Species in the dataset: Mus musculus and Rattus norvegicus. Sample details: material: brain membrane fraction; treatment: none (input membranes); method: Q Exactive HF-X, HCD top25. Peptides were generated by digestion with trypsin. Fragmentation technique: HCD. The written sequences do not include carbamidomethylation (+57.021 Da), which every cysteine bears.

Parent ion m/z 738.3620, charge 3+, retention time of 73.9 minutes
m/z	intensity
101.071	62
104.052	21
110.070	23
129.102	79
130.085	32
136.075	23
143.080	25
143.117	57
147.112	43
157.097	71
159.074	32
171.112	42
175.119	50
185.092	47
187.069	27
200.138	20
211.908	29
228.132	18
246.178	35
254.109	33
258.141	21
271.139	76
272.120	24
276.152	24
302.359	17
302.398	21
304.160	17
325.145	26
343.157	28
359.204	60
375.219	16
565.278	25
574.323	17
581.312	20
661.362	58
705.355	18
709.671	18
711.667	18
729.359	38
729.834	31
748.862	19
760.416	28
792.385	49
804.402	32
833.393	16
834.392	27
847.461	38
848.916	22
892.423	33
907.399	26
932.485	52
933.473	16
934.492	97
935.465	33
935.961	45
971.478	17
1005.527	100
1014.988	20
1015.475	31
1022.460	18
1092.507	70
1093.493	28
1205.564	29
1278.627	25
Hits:
1) SPSASSLSSMSSVASSVSSKPSR: confident
Molecular formula: C88H153N27O37S
Calculated monoisotopic mass: 2212.0641 Da
Explained intensity: 52%
Bonds covered: 18 of 22
Order not fixed by the main ion series: S1-P2, S12-V13, S19-K20, P21-S22
Peak labels:
104.052  Imm-M
143.117  int(VA-28)
157.097  a(2)
159.074  int(SA)
171.112  int(VA)
175.119  y(1)
185.092  b(2)
254.109  b(3)-18
258.141  int(SVA)
272.120  b(3)
325.145  b(4)-18
343.157  b(4)
359.204  y(3)
574.323  y(5)
661.362  y(6)
705.355  y(14)^2+
748.862  y(15)^2+
760.416  y(7)
792.385  y(16)^2+
847.461  y(8)
848.916  y(17)^2+
892.423  y(18)^2+
934.492  y(9)
935.961  y(19)^2+
971.478  y(20)^2+
1005.527  y(10)
1014.988  y(21)^2+
1015.475  y(21)^2+ 13C
1022.460  b(11)
1278.627  y(13)